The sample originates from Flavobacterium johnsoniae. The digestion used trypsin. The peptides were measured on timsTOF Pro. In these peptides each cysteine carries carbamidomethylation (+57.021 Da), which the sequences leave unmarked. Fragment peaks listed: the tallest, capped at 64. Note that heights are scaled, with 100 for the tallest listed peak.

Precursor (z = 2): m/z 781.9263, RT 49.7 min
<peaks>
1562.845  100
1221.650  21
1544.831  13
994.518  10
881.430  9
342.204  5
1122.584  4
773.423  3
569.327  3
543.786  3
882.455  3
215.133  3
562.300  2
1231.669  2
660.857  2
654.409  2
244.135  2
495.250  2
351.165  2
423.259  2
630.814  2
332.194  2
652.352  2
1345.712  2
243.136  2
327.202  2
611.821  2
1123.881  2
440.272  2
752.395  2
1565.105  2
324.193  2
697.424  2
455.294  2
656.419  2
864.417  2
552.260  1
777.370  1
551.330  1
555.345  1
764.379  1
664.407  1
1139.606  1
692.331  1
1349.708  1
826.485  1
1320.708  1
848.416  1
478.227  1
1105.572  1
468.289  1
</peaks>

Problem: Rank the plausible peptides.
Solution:
1. ELVVQIEKEYNAK: very high, 99%

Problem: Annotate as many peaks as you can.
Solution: 332.19 y3+, 495.25 y4+, 752.40 y6+, 881.43 y7+, 994.52 y8+, 1122.58 y9+, 1221.65 y10+, 1320.71 y11+, 660.86 y11++, 243.14 b2+, 342.20 b3+, 569.33 b5+, 1231.67 b10+, 1345.71 b11+, 478.23 y4-NH3+, 864.42 y7-NH3+, 1105.57 y9-NH3+, 652.35 y11-NH3++, 324.19 b3-H2O+, 423.26 b4-H2O+, 551.33 b5-H2O+, 664.41 b6-H2O+, 773.42 p-NH3++, 1562.85 p+, 327.20 int VVQ